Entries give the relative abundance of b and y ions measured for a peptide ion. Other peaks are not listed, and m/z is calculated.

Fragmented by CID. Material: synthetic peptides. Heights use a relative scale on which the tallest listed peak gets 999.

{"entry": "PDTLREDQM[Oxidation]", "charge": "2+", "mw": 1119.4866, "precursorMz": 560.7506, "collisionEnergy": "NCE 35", "peak_list": {"213.087": [210, "b2"], "314.135": [290, "b3"], "404.187": [20, "y6++"], "409.139": [160, "y3"], "414.198": [20, "b7++"], "427.219": [180, "b4"], "454.711": [90, "y7++"], "478.228": [20, "b8++"], "512.224": [220, "y8++"], "538.181": [500, "y4"], "694.282": [999, "y5"], "807.367": [370, "y6"], "908.414": [699, "y7"], "1023.441": [140, "y8"]}}

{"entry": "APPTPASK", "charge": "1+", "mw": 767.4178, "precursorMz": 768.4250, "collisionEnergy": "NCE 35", "peak_list": {"234.145": [30, "y2"], "266.150": [10, "b3"], "305.182": [30, "y3"], "367.198": [130, "b4"], "402.235": [999, "y4"], "464.250": [70, "b5"], "503.282": [80, "y5"], "535.287": [130, "b6"], "600.335": [509, "y6"], "622.320": [230, "b7"], "697.388": [500, "y7"]}}

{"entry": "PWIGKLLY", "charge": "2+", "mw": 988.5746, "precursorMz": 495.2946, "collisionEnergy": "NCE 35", "peak_list": {"182.081": [130, "y1"], "268.676": [10, "y4++"], "284.139": [659, "b2"], "295.165": [120, "y2"], "348.216": [50, "b6++"], "397.223": [170, "b3"], "404.758": [430, "b7++"], "408.249": [70, "y3"], "446.768": [20, "y7++"], "454.245": [20, "b4"], "536.344": [20, "y4"], "582.340": [70, "b5"], "593.366": [430, "y5"], "695.424": [120, "b6"], "706.450": [999, "y6"], "808.508": [230, "b7"], "892.529": [150, "y7"]}}